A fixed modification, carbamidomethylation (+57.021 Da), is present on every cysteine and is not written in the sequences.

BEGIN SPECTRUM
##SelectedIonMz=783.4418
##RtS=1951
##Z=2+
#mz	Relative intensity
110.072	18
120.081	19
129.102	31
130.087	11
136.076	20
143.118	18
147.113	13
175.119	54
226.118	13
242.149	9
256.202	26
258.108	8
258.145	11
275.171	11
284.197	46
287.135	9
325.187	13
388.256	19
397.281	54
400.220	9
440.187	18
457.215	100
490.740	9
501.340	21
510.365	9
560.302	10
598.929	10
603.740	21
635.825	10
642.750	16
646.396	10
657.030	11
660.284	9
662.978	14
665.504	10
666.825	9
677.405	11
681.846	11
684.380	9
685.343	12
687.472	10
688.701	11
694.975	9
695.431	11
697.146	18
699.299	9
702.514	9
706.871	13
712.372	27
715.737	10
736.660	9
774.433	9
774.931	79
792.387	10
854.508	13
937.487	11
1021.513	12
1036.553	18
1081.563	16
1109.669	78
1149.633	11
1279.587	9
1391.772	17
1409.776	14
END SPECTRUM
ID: RGAGN[+0.9840]GVVPAGVILER - 0.90
Molecular formula: C67H116N22O21
Calculated mass: 1564.8685 Da
Matched intensity: 43%
Bonds covered: 7 of 15
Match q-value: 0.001
Source protein: Mediator of DNA damage checkpoint protein 1 (MDC1, Q14676)
Protein positions: 276-291
Taxon: Homo sapiens
Precursor neutral mass: 1564.869 Da
Interpreted peaks:
mz,ion
175.119,y1
226.118,PAG internal
287.135,y2-NH3
325.187,VPAG internal
400.220,y3-NH3
440.187,b5-NH3
457.215,b5
684.380,a8
712.372,b8
774.433,prec-H2O²⁺
774.931,prec-NH3²⁺
854.508,y8
937.487,b11
1036.553,b12
1109.669,y11
1149.633,b13
1391.772,b15
1409.776,y15

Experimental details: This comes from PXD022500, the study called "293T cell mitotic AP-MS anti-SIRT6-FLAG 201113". Derived from Homo sapiens. Conditions of this sample: strain: HEK293T; material: cells; treatment: paclitaxel (mitotic arrest); time: mitosis; medium: DMEM with 10% fetal bovine serum; extract: anti-FLAG immunoprecipitation, in-gel digest. Proteins were digested with trypsin. MS2 spectra: HCD, acquired on Q Exactive HF.